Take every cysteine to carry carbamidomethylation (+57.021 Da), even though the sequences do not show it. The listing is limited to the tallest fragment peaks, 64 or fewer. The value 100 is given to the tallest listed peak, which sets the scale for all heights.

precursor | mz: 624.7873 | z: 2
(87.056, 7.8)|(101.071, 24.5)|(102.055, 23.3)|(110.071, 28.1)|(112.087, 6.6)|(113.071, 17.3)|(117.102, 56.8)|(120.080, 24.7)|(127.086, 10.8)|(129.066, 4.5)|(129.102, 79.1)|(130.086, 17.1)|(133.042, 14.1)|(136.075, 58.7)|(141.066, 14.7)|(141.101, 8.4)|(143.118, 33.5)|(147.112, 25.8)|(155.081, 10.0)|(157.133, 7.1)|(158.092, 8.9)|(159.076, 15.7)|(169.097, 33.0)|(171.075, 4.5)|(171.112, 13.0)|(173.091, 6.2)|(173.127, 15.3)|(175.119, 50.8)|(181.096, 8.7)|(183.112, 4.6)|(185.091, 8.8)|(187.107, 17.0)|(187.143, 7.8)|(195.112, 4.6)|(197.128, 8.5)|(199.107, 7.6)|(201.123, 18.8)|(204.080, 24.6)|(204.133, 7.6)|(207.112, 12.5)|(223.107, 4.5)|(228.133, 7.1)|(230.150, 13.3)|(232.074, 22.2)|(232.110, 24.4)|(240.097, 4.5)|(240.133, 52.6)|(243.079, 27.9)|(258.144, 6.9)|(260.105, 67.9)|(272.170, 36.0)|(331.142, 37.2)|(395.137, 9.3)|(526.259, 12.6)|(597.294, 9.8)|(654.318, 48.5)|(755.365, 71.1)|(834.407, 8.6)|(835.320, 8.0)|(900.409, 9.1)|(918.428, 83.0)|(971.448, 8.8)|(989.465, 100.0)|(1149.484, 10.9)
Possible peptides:
#1 VCAYTGATSYR (99%)
PTMs: only the fixed ones | Bonds covered: 7 of 10 | Source protein: Amino acid transporter transmembrane domain-containing protein (PHATRDRAFT_50072, B7GCU1) | Precursor neutral mass: 1247.560 Da
Annotation: y1 = 175.119; y4 = 526.259; y5 = 597.294; y6 = 654.318; y7 = 755.365; y8 = 918.428; y9 = 989.465; b2 = 260.105; b3 = 331.142; y1-NH3 = 158.092; y8-H2O = 900.409; y9-H2O = 971.448; a2 = 232.110; int. GA-CO = 101.071; int. GA = 129.066; int. TG-H2O = 141.066; int. AT-H2O = 155.081; int. TG = 159.076; int. AT = 173.091; int. CA-CO = 204.080; int. CA = 232.074; int. CAY = 395.137; immonium R-NH3 = 112.087; immonium C(cam) = 133.042; immonium Y = 136.075

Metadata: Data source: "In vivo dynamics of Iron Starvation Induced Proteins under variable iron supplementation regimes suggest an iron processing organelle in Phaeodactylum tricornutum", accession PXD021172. Organism(s): Phaeodactylum tricornutum. Experimental condition: material: cells. Proteolytic enzyme: trypsin. The measurements were made on Q Exactive Plus.